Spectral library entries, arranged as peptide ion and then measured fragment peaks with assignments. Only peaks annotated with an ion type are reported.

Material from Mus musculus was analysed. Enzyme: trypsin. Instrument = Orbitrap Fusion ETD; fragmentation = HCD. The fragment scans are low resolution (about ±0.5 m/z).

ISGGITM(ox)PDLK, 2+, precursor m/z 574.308
mass=129.25;height=18 [y1-H2O] mass=147.17;height=17 [y1] mass=183.18;height=27 [b2-H2O] mass=240.14;height=100 [b3-H2O] mass=258.18;height=93 [b3]
mass=260.20;height=42 [y2] mass=428.29;height=22 [b5] mass=529.38;height=10 [b6] mass=619.44;height=43 [y5] mass=620.41;height=21 [y5 13C]
mass=888.60;height=13 [b9]
Posterior probability: 98%